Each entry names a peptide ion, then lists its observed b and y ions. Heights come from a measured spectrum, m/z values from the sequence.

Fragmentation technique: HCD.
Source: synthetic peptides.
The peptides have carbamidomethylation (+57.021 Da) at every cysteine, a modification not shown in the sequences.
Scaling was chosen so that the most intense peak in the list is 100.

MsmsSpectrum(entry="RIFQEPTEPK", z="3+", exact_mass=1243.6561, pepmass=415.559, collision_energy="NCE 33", peaks={147.113: (24, "y1"), 244.166: (100, "y2"), 270.192: (45, "b2"), 286.158: (16, "y5^2+"), 337.685: (5, "b5^2+"), 373.208: (4, "y3"), 417.261: (77, "b3"), 474.256: (18, "y4"), 545.319: (63, "b4"), 571.309: (58, "y5"), 674.362: (14, "b5"), 700.351: (2, "y6")})

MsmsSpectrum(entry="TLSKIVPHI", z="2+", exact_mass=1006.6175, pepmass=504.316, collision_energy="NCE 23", peaks={132.102: (5, "y1"), 215.139: (32, "b2"), 269.161: (8, "y2"), 302.171: (7, "b3"), 353.734: (4, "y6^2+"), 366.214: (54, "y3"), 370.239: (2, "b7^2+"), 397.250: (56, "y7^2+"), 430.266: (8, "b4"), 438.769: (100, "b8^2+"), 453.792: (11, "y8^2+"), 465.282: (13, "y4"), 543.350: (10, "b5"), 578.366: (20, "y5"), 642.419: (28, "b6"), 706.461: (10, "y6"), 739.471: (11, "b7"), 793.493: (69, "y7"), 876.530: (3, "b8"), 906.577: (1, "y8")})

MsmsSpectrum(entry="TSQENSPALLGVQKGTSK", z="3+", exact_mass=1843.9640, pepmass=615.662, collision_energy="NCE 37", peaks={147.113: (7, "y1"), 189.087: (17, "b2"), 234.145: (9, "y2"), 317.146: (2, "b3"), 335.193: (2, "y3"), 392.214: (20, "y4"), 402.732: (11, "y8^2+"), 446.188: (2, "b4"), 459.274: (21, "y9^2+"), 515.816: (8, "y10^2+"), 520.309: (28, "y5"), 551.335: (8, "y11^2+"), 560.231: (2, "b5"), 599.861: (39, "y12^2+"), 643.377: (14, "y13^2+"), 648.367: (20, "y6"), 700.399: (6, "y14^2+"), 747.436: (15, "y7"), 764.920: (6, "y15^2+"), 804.457: (100, "y8"), 815.353: (3, "b8"), 917.541: (57, "y9"), 1030.625: (23, "y10"), 1101.663: (16, "y11"), 1198.715: (27, "y12"), 1285.747: (2, "y13"), 1399.790: (2, "y14")})

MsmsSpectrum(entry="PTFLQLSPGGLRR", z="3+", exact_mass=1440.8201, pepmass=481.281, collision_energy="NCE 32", peaks={175.119: (9, "y1"), 199.108: (17, "b2"), 328.204: (10, "y6^2+"), 346.176: (7, "b3"), 371.720: (11, "y7^2+"), 428.262: (16, "y8^2+"), 459.260: (3, "b4"), 492.291: (35, "y9^2+"), 548.833: (48, "y10^2+"), 587.319: (4, "b5"), 622.367: (100, "y11^2+"), 655.400: (14, "y6"), 672.891: (100, "y12^2+"), 700.403: (2, "b6"), 742.432: (7, "y7"), 855.516: (5, "y8"), 983.574: (2, "y9")})

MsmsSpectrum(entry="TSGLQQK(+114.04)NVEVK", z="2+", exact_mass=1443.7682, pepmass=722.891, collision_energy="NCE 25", peaks={147.113: (33, "y1"), 189.087: (9, "b2"), 246.108: (23, "b3"), 246.181: (49, "y2"), 359.193: (23, "b4"), 375.224: (33, "y3"), 474.292: (12, "y4"), 479.769: (1, "y7^2+"), 487.251: (19, "b5"), 535.783: (8, "b9^2+"), 543.799: (25, "y8^2+"), 588.335: (36, "y5"), 600.341: (26, "y9^2+"), 615.310: (14, "b6"), 628.852: (100, "y10^2+"), 649.839: (8, "b11^2+"), 672.367: (31, "y11^2+"), 830.473: (44, "y6"), 857.448: (18, "b7"), 958.532: (58, "y7"), 971.490: (8, "b8"), 1070.559: (26, "b9"), 1086.590: (52, "y8"), 1199.601: (27, "b10"), 1256.696: (10, "y10"), 1298.670: (22, "b11")})

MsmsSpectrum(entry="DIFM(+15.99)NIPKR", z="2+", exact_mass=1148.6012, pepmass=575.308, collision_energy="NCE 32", peaks={175.119: (22, "y1"), 229.118: (42, "b2"), 314.200: (4, "y5^2+"), 376.187: (15, "b3"), 387.718: (16, "y6^2+"), 400.267: (100, "y3"), 461.252: (66, "y7^2+"), 513.351: (18, "y4"), 517.794: (5, "y8^2+"), 523.222: (7, "b4"), 627.394: (56, "y5"), 637.265: (7, "b5"), 774.429: (37, "y6"), 921.497: (48, "y7")})